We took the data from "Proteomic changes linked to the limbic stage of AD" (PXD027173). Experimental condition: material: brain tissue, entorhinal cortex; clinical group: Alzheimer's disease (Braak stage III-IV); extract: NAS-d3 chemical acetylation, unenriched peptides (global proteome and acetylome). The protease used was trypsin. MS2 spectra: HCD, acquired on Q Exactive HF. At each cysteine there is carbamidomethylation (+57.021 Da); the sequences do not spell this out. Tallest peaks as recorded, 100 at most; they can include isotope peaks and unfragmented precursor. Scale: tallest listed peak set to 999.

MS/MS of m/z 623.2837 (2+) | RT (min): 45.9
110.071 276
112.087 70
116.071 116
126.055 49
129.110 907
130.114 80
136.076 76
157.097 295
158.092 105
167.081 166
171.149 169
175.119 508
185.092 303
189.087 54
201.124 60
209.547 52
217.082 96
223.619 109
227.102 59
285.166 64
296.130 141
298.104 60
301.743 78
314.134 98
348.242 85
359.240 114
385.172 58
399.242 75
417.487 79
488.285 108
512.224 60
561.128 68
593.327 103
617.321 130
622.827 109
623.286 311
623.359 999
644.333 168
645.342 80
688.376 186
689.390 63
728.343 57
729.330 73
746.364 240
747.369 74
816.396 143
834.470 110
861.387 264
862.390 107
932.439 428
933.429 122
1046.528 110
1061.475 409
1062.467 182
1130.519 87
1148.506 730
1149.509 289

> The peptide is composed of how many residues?
11 residues.

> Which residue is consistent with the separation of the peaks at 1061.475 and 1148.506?
A difference of 87.031 is observed; it matches serine (S), residue mass 87.032.

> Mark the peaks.
175.119 y1
359.240 y3
488.285 y4
617.321 y5
746.364 y6
861.387 y7
932.439 y8
1061.475 y9
1148.506 y10
185.092 b2
314.134 b3
385.172 b4
158.092 y1-NH3
167.081 b2-H2O
157.097 a2
623.286 prec++
189.087 int SE-CO
217.082 int SE
112.087 Imm-R-NH3
747.369 y6 M+1
862.390 y7 M+1
1149.509 y10 M+1

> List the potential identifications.
PSEADEEELAR
Conf.: near certain

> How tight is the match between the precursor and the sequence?
Error in ppm: +0.6 (calculated m/z 623.2833).

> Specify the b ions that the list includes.
b2, b3 and b4.

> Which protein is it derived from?
AP-3 complex subunit delta-1 (AP3D1, O14617), residues 657 to 667.